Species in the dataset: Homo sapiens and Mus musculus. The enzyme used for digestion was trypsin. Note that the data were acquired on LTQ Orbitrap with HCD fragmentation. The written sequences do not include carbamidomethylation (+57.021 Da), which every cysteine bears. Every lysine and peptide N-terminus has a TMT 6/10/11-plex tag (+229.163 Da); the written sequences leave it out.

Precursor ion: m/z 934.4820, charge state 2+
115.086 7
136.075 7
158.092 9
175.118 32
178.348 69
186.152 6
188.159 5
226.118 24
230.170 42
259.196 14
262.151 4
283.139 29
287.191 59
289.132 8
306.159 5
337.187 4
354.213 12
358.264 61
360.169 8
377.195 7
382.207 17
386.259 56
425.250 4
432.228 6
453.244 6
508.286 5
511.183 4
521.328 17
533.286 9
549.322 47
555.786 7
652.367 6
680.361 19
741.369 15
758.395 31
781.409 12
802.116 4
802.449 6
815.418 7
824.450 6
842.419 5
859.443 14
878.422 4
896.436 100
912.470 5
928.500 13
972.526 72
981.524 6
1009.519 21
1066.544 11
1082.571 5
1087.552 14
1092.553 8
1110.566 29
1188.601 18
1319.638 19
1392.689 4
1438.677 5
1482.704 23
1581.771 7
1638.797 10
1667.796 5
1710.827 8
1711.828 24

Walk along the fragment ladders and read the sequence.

Precursor (2+) at m/z 934.4820: neutral mass 1866.949 Da.

y series | from C-terminus | start H2O + H+ (19.018):
y1 175.118: +156.100 = R
y2 306.159: +131.041 = M
y3 377.195: +71.036 = A
y(n) 533.286: +156.091 = a gap that fits R, or G + V (order open)
y(n) 758.395: +225.109 = a gap that fits P + Q (order open)
y(n) 859.443: +101.048 = T
y(n) 972.526: +113.083 = L/I
y(n) 1087.552: +115.026 = D
y(n) 1188.601: +101.049 = T
y(n) 1319.638: +131.037 = M
y(n) 1482.704: +163.066 = Y
y(n) 1581.771: +99.067 = V
From the last y ion up to MH+: 286.19 = G with the terminal +229.16

b-ion ladder, read starting at the N-terminus, from a single proton (1.007):
b1 287.191: +286.184 = G with the terminal +229.16
b2 386.259: +99.068 = V
b3 549.322: +163.063 = Y
b4 680.361: +131.039 = M
b5 781.409: +101.048 = T
b6 896.436: +115.027 = D
b7 1009.519: +113.083 = L/I
b8 1110.566: +101.047 = T
b(n) 1392.689: +282.123 = an open gap

Between the cleavages of b 1392.689 and y 533.286, by the precursor mass: 57.01 = G
Between the cleavages of b 1392.689 and y 377.195, by the precursor mass: 99.08 = V

That gives GVYMTDLT<gap 225.109>GVAMR; these steps do not settle the rest. Each L may be isoleucine.

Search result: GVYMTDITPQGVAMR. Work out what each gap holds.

- PQ: calculated 225.111, observed 225.109
Calculated mass 1866.953 Da; observed 1866.949 Da.

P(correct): 99%
Labelled peaks: 136.075 (Y immonium) | 158.092 (y1-NH3+) | 175.118 (y1+) | 226.118 (internal-PQ) | 230.170 (tag ion) | 259.196 (a1+) | 283.139 (internal-PQG) | 287.191 (b1+) | 289.132 (y2-NH3+) | 306.159 (y2+) | 358.264 (a2+) | 360.169 (y3-NH3+) | 377.195 (y3+) | 382.207 (internal-PQGV) | 386.259 (b2+) | 453.244 (internal-PQGVA) | 511.183 (internal-YMTD) | 521.328 (a3+) | 533.286 (y5+) | 549.322 (b3+) | 652.367 (a4+) | 680.361 (b4+) | 741.369 (y7-NH3+) | 758.395 (y7+) | 781.409 (b5+) | 842.419 (y8-NH3+) | 859.443 (y8+) | 878.422 (b6-H2O+) | 896.436 (b6+) | 972.526 (y9+) | 981.524 (a7+) | 1009.519 (b7+) | 1082.571 (a8+) | 1087.552 (y10+) | 1092.553 (b8-H2O+) | 1110.566 (b8+) | 1188.601 (y11+) | 1319.638 (y12+) | 1392.689 (b11+) | 1482.704 (y13+) | 1581.771 (y14+)